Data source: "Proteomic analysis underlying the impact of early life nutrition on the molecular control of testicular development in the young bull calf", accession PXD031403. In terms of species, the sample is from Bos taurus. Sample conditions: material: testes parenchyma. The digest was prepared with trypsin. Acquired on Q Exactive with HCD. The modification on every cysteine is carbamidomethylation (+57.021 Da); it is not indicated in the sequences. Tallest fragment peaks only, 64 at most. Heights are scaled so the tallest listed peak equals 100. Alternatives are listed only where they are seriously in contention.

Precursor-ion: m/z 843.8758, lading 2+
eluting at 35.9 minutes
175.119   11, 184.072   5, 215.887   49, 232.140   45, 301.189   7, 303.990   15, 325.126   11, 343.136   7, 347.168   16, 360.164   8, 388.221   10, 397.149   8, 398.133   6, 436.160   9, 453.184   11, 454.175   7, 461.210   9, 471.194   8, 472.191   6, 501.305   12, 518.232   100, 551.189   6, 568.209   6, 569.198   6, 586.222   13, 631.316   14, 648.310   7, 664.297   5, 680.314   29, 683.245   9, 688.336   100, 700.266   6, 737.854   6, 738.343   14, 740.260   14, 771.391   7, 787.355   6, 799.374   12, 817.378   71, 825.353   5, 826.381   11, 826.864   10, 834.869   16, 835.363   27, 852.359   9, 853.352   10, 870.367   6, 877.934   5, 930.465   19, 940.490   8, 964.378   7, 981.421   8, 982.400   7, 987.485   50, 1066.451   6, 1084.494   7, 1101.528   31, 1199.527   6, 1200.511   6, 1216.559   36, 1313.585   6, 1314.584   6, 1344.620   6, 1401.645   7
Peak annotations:
175.12  y(1)
232.14  y(2)
325.13  b(6)-H2O
343.14  b(6)
347.17  y(3)
453.18  b(7)-H2O
461.21  y(4)
471.19  b(7)
518.23  y(5)
568.21  b(8)-H2O
569.20  b(8)-NH3
586.22  b(8)
631.32  y(6)
664.30  y(13)-NH3^2
688.34  y(7)
700.27  b(9)
740.26  b(10)-NH3
799.37  y(8)-H2O
817.38  y(8)
834.87  p-H2O^2
835.36  p-NH3^2
852.36  b(11)-H2O
870.37  b(11)
930.47  y(9)
987.49  y(10)
1084.49  y(11)-NH3
1101.53  y(11)
1199.53  y(12)-NH3
1216.56  y(12)
1344.62  y(13)
1401.65  y(14)
Top candidate: GGGGGGQDNGLEGLGNDGR
ID confidence: near certain, 99%
Modified residues: none
Chemical formula: C64H103N25O29
Theoretical neutral mass: 1685.7354 Da
Matched intensity: 68%
Backbone bonds with an ion: 14 of 18
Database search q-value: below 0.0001
Protein match: U1 small nuclear ribonucleoprotein 70 kDa (SNRNP70, Q1RMR2)
Taxon: Bos taurus